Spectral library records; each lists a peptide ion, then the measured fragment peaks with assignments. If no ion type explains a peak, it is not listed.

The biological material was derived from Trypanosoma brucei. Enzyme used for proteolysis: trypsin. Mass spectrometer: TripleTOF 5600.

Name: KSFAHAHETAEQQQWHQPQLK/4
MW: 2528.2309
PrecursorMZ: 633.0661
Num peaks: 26
102.055 3 immonium E
110.070 6 immonium H
129.101 16 y1-H2O
130.087 3 y1-NH3
147.115 8 y1
260.198 5 y2
339.204 4 internal-PQL
390.202 4 b7++
452.207 4 internal-QWH
454.723 4 b8++
485.308 26 y4
540.771 5 b10++
605.287 9 b11++
628.565 5 parent-H2O++++
642.336 9 b6
750.430 11 y6
772.044 5 y19+++
908.445 3 b8
936.503 10 y7
944.452 3 y15++
1047.549 5 y8-NH3
1621.801 6 y13
1750.843 6 y14
2383.141 5 b20
2401.153 25 y20
2529.247 100 parent
Estimated confidence: almost certain, 99%

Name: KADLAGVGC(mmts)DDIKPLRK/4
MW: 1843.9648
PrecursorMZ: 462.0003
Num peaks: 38
129.103 7 y1-H2O
157.099 2 internal-GV
207.026 1 internal-GC(mmts)
297.158 3 b3-H2O
300.155 2 internal-ADL
315.166 3 b3
322.054 3 internal-GC(mmts)D
328.196 3 b7++
356.704 1 b8++
357.178 2 internal-DLAG
367.243 1 internal-PLR
371.194 1 internal-ADLA
380.059 2 internal-C(mmts)DD
400.257 2 a4
410.240 2 b4-H2O
428.252 25 b4
437.080 7 internal-GC(mmts)DD
471.294 3 a5
481.276 2 b5-H2O
496.329 2 y4-NH3
499.289 15 b5
513.351 32 y4
528.314 5 a6
538.298 9 b6-H2O
556.310 73 b6
627.385 2 a7
641.447 12 y5
655.378 8 b7
665.330 2 y12-NH3++
712.396 2 b8
754.530 6 y6
869.558 3 y7
984.588 5 y8
1133.581 8 y9
1172.599 4 y10-H2O
1190.605 100 y10
1289.677 9 y11
1346.695 28 y12
Estimated confidence: almost certain, 99%